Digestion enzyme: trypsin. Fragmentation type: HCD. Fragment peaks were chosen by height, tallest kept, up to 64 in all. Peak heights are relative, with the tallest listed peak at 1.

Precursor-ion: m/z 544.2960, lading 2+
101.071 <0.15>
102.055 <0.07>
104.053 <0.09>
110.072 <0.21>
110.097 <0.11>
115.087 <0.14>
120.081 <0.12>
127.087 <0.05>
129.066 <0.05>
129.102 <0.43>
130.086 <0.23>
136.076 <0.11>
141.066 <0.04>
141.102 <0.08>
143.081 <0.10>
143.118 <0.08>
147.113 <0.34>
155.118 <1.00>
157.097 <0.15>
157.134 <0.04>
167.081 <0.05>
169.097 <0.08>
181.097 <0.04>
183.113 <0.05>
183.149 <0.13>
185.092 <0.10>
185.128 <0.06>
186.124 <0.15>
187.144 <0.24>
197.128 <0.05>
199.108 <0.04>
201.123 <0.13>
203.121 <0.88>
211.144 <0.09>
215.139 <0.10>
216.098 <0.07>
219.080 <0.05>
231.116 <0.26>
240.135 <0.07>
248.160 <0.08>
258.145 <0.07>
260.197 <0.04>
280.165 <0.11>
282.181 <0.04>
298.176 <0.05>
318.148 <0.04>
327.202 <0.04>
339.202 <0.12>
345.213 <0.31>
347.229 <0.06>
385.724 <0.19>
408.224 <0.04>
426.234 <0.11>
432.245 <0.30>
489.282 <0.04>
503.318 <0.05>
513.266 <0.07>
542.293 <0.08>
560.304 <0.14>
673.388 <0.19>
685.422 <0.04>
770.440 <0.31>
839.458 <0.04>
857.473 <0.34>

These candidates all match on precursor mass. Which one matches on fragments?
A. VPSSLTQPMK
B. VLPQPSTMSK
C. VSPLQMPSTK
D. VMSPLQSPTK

Candidate D: VMSPLQSPTK.

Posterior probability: 99%
Fragment assignments: 203.121 = a2 | 129.102 = y1-H2O | 147.113 = y1 | 857.473 = y8 | 345.213 = y3 | 770.440 = y7 | 432.245 = y4 | 231.116 = b2 | 130.086 = y1-NH3 | 385.724 = y7^2 | 673.388 = y6 | 101.071 = immonium Q | 157.097 = internal-SP-CO | 560.304 = y5 | 183.149 = internal-PL-CO | 339.202 = internal-PLQ | 280.165 = internal-SPL-H2O | 426.234 = internal-SPLQ | 185.092 = internal-SP | 104.053 = immonium M | 211.144 = internal-PL | 248.160 = y2 | 542.293 = y5-H2O | 216.098 = internal-QS | 167.081 = internal-SP-H2O | 298.176 = internal-SPL | 219.080 = internal-MS | 199.108 = internal-PT | 327.202 = y3-H2O | 181.097 = internal-PT-H2O | 318.148 = b3 | 839.458 = y8-H2O